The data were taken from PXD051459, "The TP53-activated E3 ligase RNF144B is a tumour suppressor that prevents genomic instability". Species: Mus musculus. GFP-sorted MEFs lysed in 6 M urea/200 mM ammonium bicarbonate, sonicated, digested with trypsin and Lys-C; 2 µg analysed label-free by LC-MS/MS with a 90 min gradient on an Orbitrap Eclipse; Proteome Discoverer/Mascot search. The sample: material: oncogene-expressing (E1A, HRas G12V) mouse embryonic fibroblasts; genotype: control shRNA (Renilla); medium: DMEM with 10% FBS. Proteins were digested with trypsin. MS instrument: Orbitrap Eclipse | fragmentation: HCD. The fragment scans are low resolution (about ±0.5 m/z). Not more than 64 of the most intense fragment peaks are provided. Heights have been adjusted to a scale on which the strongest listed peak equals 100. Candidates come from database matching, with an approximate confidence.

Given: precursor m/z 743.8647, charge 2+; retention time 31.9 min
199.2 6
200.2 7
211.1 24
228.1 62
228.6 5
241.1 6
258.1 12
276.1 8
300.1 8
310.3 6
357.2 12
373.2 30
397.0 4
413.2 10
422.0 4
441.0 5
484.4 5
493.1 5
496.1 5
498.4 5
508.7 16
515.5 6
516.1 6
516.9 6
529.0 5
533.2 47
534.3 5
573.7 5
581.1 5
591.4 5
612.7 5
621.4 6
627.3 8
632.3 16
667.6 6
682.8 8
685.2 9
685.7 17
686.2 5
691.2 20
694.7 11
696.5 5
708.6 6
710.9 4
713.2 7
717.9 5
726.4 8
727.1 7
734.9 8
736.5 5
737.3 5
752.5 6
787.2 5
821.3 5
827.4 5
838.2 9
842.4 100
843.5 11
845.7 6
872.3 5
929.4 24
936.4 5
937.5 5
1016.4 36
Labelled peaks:
200.2: a_2
211.1: b_2-NH3
228.1: b_2
258.1: y_2-H2O
276.1: y_2
357.2: b_3
373.2: y_3
508.7: y_9++
533.2: y_4
534.3: y_4 13C
627.3: b_6-H2O
632.3: y_5
694.7: y_12++
734.9: p-H2O++
827.4: a_8
842.4: y_7
843.5: y_7 13C
929.4: y_8
936.4: b_9-H2O
1016.4: y_9
Suggested sequence: VQENSSPLVC[Carbamidomethyl]PEK
Estimated probability: 99%
Chemical formula: C62H103N17O23S; Precursor error: +1.0 ppm; Matched intensity: 62%; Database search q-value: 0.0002; Observed mass: 1485.715 Da; Order not fixed by the main ion series: P7-L8, E12-K13